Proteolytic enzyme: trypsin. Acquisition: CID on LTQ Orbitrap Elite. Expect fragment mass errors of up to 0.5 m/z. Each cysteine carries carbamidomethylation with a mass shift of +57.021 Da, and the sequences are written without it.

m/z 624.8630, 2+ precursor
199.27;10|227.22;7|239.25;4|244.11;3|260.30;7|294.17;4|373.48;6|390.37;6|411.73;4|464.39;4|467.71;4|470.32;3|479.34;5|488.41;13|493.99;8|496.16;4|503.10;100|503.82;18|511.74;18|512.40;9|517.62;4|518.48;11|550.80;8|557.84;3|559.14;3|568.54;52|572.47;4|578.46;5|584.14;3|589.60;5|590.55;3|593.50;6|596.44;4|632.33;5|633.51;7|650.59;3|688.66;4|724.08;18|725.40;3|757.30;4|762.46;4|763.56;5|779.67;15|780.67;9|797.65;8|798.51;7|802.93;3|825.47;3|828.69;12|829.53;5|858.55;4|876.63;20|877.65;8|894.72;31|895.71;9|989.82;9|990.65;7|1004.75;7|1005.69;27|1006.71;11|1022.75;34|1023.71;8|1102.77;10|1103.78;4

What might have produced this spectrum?
  IIQDYKDILK [very strong, 99%]

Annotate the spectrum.
260.30 [y2+], 373.48 [y3+], 488.41 [y4+], 779.67 [y6+], 390.37 [y6++], 894.72 [y7+], 1022.75 [y8+], 568.54 [y9++], 227.22 [b2+], 633.51 [b5+], 876.63 [b7+], 989.82 [b8+], 1102.77 [b9+], 1004.75 [y8-H2O+], 1005.69 [y8-NH3+], 503.10 [y8-H2O++], 858.55 [b7-H2O+], 199.27 [a2+], 780.67 [y6+ isotope], 895.71 [y7+ isotope], 990.65 [b8+ isotope], 1006.71 [y8-NH3+ isotope], 1023.71 [y8+ isotope], 1103.78 [b9+ isotope]

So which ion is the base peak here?
m/z 503.10 is due to y8-H2O++, that is, the last 8 residues (QDYKDILK), charge 2+ after loss of water.